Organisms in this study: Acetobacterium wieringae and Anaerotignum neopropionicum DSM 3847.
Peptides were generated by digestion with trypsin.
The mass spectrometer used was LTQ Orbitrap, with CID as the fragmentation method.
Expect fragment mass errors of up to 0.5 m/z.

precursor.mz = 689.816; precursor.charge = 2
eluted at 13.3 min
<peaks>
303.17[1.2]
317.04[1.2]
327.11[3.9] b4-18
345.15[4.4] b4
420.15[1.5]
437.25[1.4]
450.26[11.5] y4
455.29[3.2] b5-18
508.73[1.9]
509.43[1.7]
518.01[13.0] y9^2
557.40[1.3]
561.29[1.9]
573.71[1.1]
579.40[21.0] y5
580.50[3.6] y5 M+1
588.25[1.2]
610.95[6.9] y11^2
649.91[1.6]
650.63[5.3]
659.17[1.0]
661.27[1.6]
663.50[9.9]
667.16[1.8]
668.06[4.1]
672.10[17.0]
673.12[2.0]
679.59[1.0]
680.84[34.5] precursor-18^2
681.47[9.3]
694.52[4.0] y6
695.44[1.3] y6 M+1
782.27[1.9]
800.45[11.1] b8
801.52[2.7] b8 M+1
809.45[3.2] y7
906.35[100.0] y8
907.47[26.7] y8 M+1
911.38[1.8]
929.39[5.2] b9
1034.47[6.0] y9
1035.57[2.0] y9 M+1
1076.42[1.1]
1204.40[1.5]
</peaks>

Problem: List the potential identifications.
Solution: GTGEKPDDEFGAR - 99%

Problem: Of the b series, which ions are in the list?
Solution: b4, b8 and b9.